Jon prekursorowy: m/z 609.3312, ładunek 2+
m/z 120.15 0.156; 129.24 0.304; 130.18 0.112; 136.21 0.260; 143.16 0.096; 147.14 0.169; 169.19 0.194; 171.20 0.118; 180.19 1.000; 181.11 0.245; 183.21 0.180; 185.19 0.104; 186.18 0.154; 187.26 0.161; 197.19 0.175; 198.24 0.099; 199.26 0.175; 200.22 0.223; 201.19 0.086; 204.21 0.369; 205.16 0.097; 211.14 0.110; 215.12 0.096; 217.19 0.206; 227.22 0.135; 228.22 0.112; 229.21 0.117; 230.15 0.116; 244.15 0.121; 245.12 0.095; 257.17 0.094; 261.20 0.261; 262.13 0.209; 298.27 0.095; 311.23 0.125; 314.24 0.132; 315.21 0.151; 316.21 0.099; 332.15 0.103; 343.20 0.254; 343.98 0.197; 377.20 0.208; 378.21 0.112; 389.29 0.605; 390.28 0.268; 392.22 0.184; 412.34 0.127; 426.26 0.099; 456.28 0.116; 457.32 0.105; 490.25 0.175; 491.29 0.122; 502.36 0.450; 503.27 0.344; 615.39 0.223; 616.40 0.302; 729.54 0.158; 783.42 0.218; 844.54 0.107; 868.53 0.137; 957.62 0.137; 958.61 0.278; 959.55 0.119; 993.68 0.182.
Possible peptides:
  IM[Oxidation]NDIILGQGK: very high
Modifications: oxidation on M2 | Formula: C52H92N14O17S | Calculated monoisotopic mass: 1216.6486 Da | Intensity explained: 28% | Backbone bonds with an ion: 8 of 10 | Measured neutral mass: 1216.648 Da
Identified fragments: 147.14 -> y1 +K | 204.21 -> y2 +G | 332.15 -> y3 +Q | 389.29 -> y4 +G | 502.36 -> y5 +L | 615.39 -> y6 +I | 957.62 -> y9 +NDI | 261.20 -> b2 +IM[Oxidation] | 490.25 -> b4 +ND | 129.24 -> y1-H2O | 186.18 -> y2-H2O | 314.24 -> y3-H2O | 315.21 -> y3-NH3 | 868.53 -> b8-H2O

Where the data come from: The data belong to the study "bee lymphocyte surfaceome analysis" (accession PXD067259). Origin (species): Apis mellifera. Sample details: material: hemocytes; extract: cell-surface tryptic shaving peptides. Enzymatic digestion was performed using trypsin. The peptide ions were fragmented by HCD; the mass spectrometer was Orbitrap Exploris 240. The fragment scans are low resolution (about ±0.5 m/z).